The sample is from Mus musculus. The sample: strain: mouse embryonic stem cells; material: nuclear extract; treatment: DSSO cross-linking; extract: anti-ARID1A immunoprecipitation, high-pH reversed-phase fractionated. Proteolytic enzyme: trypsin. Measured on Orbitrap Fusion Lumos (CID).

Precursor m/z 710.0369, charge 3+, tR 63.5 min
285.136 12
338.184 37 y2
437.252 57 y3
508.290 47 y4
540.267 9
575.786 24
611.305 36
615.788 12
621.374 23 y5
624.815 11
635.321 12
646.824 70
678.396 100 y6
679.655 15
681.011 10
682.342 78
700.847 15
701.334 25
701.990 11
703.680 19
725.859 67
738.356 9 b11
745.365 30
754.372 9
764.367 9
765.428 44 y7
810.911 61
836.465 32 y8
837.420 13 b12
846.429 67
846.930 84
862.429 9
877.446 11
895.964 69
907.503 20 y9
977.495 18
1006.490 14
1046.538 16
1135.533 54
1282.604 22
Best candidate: AGGGPGAAAGAVGAGGAAAASGLAVYR
Posterior probability: 0.90
Modified residues: none
Chemical formula: C90H146N30O30
Mass error: +3.2 ppm
Backbone bonds with an ion: 10 of 26
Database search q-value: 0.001
Cleavage: one end was not made by the enzyme
Order not fixed by the main ion series: A1-A11, G13-A18, Y26-R27